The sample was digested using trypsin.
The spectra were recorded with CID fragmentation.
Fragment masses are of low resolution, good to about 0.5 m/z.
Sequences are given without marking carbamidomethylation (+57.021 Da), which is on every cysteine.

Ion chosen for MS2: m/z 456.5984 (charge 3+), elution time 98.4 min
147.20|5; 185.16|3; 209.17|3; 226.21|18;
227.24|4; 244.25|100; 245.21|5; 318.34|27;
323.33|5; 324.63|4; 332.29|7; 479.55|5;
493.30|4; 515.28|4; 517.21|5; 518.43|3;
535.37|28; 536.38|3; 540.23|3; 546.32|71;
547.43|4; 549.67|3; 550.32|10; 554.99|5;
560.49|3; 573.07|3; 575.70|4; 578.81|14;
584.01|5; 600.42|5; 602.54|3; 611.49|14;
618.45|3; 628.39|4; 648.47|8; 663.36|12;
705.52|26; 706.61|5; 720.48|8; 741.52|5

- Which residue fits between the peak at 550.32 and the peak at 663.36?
  Spacing 113.04 -> leucine or isoleucine (L/I), residue mass 113.08.

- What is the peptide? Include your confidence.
  GAHAGVGLGIQFLK 0.99

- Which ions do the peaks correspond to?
  535.37 is y4 | 705.52 is y6 | 611.49 is b13(2+) | 663.36 is b8 | 550.32 is b7 | 720.48 is b9 | 648.47 is y5 | 332.29 is b8(2+) | 706.61 is y6 13C | 554.99 is b12(2+) | 147.20 is y1 | 493.30 is b6 | 536.38 is y4 13C